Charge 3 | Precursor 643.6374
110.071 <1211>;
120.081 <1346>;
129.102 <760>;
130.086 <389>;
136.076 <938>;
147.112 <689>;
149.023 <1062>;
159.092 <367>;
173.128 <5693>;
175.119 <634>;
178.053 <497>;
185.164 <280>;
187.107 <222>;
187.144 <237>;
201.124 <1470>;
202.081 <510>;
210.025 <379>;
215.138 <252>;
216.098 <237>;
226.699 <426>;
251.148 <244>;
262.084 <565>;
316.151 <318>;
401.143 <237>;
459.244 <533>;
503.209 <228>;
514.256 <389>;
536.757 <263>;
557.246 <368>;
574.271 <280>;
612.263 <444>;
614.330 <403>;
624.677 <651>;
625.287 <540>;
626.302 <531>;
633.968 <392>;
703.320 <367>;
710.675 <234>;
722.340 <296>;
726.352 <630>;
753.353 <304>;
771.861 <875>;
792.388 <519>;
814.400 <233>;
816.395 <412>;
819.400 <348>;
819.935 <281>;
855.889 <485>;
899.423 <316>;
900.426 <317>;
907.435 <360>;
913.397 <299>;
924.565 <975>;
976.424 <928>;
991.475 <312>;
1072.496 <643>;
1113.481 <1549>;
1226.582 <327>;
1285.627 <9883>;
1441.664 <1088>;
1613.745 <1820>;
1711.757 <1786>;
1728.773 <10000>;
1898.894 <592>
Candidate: TVDATSQIHC(cam)IEDFHR (firm)
Precursor mass error: +3.0 ppm | Intensity explained: 53% | Bonds covered: 12 of 15 | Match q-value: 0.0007 | Order not shown by the fragments: T1-V2, S6-Q7, F14-H15
Labelled peaks: 1728.77 = y14, 173.13 = a2, 1613.75 = y13, 1711.76 = y14-NH3, 1113.48 = b10, 201.12 = b2, 120.08 = imm(F), 110.07 = imm(H), 1441.66 = y11, 976.42 = y7, 771.86 = y12^2, 175.12 = y1, 459.24 = y3, 855.89 = y14-H2O^2, 816.40 = b8, 557.25 = b10^2, 703.32 = b7, 1226.58 = b11, 316.15 = b3, 574.27 = y4, 251.15 = internal-IH, 216.10 = internal-SQ

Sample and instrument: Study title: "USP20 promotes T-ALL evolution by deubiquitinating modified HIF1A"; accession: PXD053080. Derived from Homo sapiens. The protease used was trypsin. Measurements were performed with Orbitrap Exploris 480 as the instrument. The software merged each recognised isotope cluster into one peak at charge 1.